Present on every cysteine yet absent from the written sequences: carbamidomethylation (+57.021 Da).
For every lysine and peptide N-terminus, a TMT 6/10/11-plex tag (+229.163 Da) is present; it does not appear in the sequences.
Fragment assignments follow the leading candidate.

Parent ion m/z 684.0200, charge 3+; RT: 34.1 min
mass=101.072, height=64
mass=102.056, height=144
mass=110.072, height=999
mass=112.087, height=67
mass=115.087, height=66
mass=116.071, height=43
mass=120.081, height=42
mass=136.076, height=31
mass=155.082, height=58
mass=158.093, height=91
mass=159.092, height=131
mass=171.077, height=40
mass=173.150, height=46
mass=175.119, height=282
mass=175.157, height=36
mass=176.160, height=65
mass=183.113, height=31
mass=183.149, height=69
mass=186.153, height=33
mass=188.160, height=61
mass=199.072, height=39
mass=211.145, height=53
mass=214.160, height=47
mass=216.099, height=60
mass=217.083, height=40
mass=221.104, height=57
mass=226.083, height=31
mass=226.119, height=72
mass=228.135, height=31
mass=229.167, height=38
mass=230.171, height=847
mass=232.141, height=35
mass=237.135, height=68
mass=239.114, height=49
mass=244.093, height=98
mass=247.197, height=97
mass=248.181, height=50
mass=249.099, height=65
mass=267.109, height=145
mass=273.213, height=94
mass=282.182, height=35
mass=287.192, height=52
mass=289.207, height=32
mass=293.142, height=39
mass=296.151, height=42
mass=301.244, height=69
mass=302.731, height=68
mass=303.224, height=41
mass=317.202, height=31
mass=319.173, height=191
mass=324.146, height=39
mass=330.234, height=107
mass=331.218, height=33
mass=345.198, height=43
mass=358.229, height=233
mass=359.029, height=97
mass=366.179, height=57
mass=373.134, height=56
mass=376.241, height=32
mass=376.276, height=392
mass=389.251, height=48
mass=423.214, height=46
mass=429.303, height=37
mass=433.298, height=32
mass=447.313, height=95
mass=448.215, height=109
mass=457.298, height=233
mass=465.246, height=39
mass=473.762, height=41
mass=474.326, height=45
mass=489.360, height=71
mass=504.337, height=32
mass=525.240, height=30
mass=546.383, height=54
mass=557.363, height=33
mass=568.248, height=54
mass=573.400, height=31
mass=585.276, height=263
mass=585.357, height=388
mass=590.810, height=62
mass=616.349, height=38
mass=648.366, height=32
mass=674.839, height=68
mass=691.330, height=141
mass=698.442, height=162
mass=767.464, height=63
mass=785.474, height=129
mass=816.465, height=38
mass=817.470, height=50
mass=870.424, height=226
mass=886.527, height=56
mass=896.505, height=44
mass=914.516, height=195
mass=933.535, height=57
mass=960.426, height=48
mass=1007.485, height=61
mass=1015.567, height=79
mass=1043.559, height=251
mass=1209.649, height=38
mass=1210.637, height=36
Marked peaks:
ion	m/z
y1 +R	175.119
y2 +G	232.141
y3 +S	319.173
y4 +E	448.215
y5 +H	585.276
y5^2	293.142
y7 +WV	870.424
y8 +H	1007.485
b1 +Q	358.229
b2 +V	457.298
b3 +Q	585.357
b4 +L	698.442
b5 +S	785.474
b6 +E	914.516
b7 +E	1043.559
b8^2 +H	590.810
y1-17	158.093
y4-17^2	216.099
y5-17	568.248
b5-18	767.464
b6-18	896.505
a1	330.234
a2	429.303
a3	557.363
a6	886.527
a7	1015.567
internal SE-18	199.072
internal SE	217.083
internal VQ	228.135
internal VH	237.135
internal EH-28	239.114
internal EH-18	249.099
internal EH	267.109
internal HW-28	296.151
internal HW	324.146
internal VHE	366.179
internal HWV	423.214
immonium Q	101.072
immonium E	102.056
immonium H	110.072
immonium R-17	112.087
immonium W	159.092
intact tag	230.171
Peptide call: QVQLSEEHWVHESGR
Assignment confidence: high
Mods: only the fixed ones | Calculated mass: 2049.0231 Da | Precursor mass error: +7.3 ppm | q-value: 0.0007 | Taxon: Mus musculus | Observed mass: 2049.038 Da

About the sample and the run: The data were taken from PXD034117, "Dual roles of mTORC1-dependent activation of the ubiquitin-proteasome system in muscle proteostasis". The analysed material came from Mus musculus. Proteolytic enzyme: trypsin. Mass spectrometer used: Q Exactive HF.